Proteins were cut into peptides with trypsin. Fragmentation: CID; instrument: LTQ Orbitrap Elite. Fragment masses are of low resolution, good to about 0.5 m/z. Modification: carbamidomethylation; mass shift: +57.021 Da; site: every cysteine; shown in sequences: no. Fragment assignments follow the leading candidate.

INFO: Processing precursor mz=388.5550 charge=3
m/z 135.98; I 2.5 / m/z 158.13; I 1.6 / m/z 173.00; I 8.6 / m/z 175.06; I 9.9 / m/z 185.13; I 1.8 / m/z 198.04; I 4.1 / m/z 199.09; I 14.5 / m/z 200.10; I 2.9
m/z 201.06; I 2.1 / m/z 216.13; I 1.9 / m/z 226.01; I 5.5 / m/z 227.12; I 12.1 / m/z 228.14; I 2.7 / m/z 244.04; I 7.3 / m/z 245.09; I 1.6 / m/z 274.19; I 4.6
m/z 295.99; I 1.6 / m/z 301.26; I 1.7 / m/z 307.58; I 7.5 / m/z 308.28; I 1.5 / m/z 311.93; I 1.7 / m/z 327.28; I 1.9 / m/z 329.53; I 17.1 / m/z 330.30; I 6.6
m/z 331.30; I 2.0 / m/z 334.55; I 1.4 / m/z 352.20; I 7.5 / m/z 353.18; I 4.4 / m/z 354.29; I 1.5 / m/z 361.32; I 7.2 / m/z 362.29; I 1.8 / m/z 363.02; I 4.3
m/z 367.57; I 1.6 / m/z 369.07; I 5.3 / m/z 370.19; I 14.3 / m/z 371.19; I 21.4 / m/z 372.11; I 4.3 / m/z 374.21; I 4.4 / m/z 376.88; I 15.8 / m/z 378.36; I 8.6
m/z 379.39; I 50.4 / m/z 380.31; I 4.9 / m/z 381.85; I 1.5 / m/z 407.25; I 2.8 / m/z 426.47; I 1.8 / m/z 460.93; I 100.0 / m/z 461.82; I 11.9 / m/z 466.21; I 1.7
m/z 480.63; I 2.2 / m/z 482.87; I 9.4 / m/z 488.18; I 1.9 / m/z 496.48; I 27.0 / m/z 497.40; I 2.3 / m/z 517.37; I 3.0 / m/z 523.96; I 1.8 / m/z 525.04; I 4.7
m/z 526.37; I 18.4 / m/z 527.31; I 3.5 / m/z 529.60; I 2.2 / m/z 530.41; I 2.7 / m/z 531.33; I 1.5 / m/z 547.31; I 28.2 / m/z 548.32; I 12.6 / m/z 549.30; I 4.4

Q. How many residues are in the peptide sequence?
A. Number of residues: 10.

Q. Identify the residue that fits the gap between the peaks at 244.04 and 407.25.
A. The gap comes to 163.21. The residue that fits is tyrosine (Y), residue mass 163.06.

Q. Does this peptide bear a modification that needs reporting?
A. Modifications to report: none.

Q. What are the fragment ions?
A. y1 +R at 175.06, y5^2 at 329.53, y6^2 +V at 379.39, y7^2 +Y at 460.93, y8^2 +A at 496.48, b2 +DG at 173.00, b3 +A at 244.04, b4 +Y at 407.25, b3-H2O at 226.01, imm Y at 135.98

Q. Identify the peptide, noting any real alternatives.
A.
1. DGAYVTLRLR (secure, 99%)